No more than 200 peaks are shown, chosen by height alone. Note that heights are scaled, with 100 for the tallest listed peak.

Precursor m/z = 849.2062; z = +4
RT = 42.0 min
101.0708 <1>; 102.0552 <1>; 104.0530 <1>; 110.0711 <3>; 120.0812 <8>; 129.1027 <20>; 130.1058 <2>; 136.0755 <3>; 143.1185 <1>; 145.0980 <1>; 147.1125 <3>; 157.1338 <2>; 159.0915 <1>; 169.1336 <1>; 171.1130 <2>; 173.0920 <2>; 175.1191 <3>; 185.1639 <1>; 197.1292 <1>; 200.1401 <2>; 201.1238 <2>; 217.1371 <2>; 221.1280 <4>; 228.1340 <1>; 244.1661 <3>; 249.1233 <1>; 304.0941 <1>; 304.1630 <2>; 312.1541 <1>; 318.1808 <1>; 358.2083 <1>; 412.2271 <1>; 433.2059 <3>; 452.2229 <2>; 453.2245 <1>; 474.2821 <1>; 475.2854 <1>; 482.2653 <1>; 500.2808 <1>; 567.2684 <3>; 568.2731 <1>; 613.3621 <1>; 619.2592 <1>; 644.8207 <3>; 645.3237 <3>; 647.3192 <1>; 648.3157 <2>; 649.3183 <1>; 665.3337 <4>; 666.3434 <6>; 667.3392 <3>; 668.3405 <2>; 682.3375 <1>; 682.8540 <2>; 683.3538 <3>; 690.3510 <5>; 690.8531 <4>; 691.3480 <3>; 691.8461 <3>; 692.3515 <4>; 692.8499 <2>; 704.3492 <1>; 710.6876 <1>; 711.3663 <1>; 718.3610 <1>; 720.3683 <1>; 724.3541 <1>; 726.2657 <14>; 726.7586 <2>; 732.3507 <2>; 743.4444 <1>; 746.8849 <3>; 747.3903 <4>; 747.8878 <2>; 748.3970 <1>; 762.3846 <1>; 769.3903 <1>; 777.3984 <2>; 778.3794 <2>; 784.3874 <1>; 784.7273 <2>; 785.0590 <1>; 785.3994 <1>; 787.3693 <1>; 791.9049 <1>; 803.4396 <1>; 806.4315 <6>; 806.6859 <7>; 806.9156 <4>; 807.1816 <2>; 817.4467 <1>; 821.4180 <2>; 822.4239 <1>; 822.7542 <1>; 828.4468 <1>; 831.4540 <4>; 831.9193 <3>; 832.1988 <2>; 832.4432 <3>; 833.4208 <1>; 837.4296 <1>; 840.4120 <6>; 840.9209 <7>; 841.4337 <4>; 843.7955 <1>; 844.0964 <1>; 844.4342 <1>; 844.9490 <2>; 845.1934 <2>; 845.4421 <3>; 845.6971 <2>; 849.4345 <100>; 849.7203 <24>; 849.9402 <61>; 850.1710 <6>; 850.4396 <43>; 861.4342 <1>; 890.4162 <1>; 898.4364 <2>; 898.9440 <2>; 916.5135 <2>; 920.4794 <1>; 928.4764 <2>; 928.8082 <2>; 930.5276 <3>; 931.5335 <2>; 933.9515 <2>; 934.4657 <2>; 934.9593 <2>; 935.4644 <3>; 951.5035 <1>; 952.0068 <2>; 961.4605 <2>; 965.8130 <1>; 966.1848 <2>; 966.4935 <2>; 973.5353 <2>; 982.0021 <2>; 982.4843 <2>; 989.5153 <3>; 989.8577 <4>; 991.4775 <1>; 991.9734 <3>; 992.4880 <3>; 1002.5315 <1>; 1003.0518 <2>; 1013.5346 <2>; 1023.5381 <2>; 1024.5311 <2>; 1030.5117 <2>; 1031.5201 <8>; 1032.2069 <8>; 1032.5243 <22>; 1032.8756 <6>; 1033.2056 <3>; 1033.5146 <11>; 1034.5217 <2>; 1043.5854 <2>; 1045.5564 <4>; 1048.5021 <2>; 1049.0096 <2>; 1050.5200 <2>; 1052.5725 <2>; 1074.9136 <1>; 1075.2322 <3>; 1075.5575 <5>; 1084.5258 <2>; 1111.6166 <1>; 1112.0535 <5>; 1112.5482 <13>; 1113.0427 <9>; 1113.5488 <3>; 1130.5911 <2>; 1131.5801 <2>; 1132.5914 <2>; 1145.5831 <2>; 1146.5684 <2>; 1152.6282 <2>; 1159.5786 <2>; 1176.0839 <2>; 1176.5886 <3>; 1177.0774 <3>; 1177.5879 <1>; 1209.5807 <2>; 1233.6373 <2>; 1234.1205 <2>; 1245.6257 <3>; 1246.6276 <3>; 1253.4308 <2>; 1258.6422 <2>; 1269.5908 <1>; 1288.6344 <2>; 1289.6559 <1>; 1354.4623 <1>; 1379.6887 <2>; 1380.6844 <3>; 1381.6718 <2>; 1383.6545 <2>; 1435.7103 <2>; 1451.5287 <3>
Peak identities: y1 +R (175.12) | y2 +E (304.16) | y3 +E (433.21) | y5 +AD (619.26) | y6 +I (732.35) | y7 +I (845.44) | y8 +K (973.54) | y10 +GD (1145.58) | y12 +PH (1379.69) | y12 2+ (690.35) | y13 2+ +I (746.88) | y16 2+ +GMD (898.44) | y17 2+ +A (933.95) | y18 2+ +D (991.48) | y21 2+ +GAL (1112.05) | y22 2+ +K (1176.08) | y22 3+ (784.39) | b2 +AT (173.09) | b4 +KG (358.21) | b6 +AA (500.28) | b7 +I (613.36) | b10 +FAV (930.53) | b20 2+ (951.50) | b5-NH3 (412.23) | b6-H2O (482.27) | a2 (145.10) | parent-NH3 4+ (844.95) | imm E (102.06) | imm M (104.05) | imm H (110.07) | imm F (120.08) | y12 2+ isotope (690.85) | y13 2+ isotope (747.39) | y13 2+ 2nd isotope (747.89) | y22 3+ isotope (784.73) | y22 3+ 2nd isotope (785.06) | y22 3+ 3rd isotope (785.40) | parent-NH3 4+ isotope (845.19) | y16 2+ isotope (898.94) | b10 isotope (931.53) | b20 2+ isotope (952.01) | y18 2+ isotope (991.97) | y21 2+ isotope (1112.55) | y21 2+ 2nd isotope (1113.04) | y21 2+ 3rd isotope (1113.55) | y22 2+ isotope (1176.59)
Possible sequences:
- ATKGAAIFAVLKGALDAGMDIPHGDKIIADEER, strong
Chemical formula: C149H245N41O47S
Calculated mass: 3392.7762 Da
Bond coverage: 20 of 32
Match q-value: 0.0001
Source protein: Large ribosomal subunit protein uL18 (rpl18, Q6LXD4)
Location: 110-142
Neutral mass: 3392.796 Da
Order not shown by the fragments: A1-T2, K3-G4, F8-V10, G13-L15, G18-D20, P22-H23, G24-D25, A29-D30

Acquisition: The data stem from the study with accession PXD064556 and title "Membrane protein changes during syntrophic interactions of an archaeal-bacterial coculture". Organisms in this study: Nitratidesulfovibrio vulgaris str. Hildenborough and Methanococcus maripaludis S2. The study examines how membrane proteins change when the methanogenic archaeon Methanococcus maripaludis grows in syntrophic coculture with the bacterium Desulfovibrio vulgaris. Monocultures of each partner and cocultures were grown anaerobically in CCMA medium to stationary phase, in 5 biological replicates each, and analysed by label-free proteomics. Experimental condition: treatment: monoculture; material: whole cells; medium: CCMA medium, anaerobic, 37 °C; time: stationary phase. Protein cleavage by trypsin. How were the spectra acquired? On Orbitrap Exploris 480, using HCD.